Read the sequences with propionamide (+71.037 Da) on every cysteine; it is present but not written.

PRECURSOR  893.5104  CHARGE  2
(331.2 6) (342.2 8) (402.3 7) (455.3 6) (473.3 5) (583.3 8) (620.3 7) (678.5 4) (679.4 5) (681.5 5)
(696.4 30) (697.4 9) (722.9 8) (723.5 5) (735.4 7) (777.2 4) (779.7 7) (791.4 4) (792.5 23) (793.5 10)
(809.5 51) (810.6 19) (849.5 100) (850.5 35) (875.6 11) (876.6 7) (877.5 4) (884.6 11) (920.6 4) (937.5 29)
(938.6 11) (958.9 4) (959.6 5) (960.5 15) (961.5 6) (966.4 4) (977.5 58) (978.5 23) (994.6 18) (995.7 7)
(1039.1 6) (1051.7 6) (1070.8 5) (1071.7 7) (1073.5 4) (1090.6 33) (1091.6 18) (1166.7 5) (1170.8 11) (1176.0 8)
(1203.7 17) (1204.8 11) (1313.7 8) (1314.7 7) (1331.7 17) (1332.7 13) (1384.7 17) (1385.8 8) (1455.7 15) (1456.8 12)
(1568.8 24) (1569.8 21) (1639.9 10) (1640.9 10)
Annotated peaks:
* 331.2 = y3
* 402.3 = y4
* 473.3 = y5
* 620.3 = y6
* 735.4 = y7
* 849.5 = y9
* 977.5 = y10
* 1090.6 = y11
* 1203.7 = y12
* 1331.7 = y13
* 722.9 = y14^2
* 342.2 = b3
* 583.3 = b5
* 696.4 = b6
* 809.5 = b7
* 937.5 = b8
* 994.6 = b9
* 1051.7 = b10
* 1166.7 = b11
* 1384.7 = b13
* 1455.7 = b14
* 1568.8 = b15
* 1639.9 = b16
* 959.6 = y10-H2O
* 960.5 = y10-NH3
* 1073.5 = y11-NH3
* 678.5 = b6-H2O
* 679.4 = b6-NH3
* 791.4 = b7-H2O
* 920.6 = b8-NH3
* 792.5 = b7-NH3 or y8
* 884.6 = p-H2O^2
* 697.4 = b6 iso1
* 810.6 = b7 iso1
* 850.5 = y9 iso1
* 938.6 = b8 iso1
* 961.5 = y10-NH3 iso1
* 978.5 = y10 iso1
* 995.7 = b9 iso1
* 1091.6 = y11 iso1
* 1204.8 = y12 iso1
* 1332.7 = y13 iso1
* 1385.8 = b13 iso1
* 1456.8 = b14 iso1
* 1569.8 = b15 iso1
* 1640.9 = b16 iso1
Proposed peptides:
* DILIQLLQGGDFAALAK, firm, 99%
PTMs: none
Formula: C82H136N20O24
Precursor mass error: +1.5 ppm
Intensity explained: 86%
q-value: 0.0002
Observed mass: 1785.006 Da
Stretches of unproven order: D1-L3

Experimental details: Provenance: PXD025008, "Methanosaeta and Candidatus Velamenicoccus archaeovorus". The sample: run type: fraction series; organism: Methanosaeta and Candidatus Velamenicoccus archaeovorus (enrichment culture); material: cells; medium: methanogenic medium with limonene as carbon source; extract: 10 000 S pellet (10kS cells); fraction: gel slice 02. For digestion, trypsin was used. For these measurements the instrument was LTQ Orbitrap Velos and fragmentation was done by CID. MS2 resolution: low (0.5 m/z tolerance).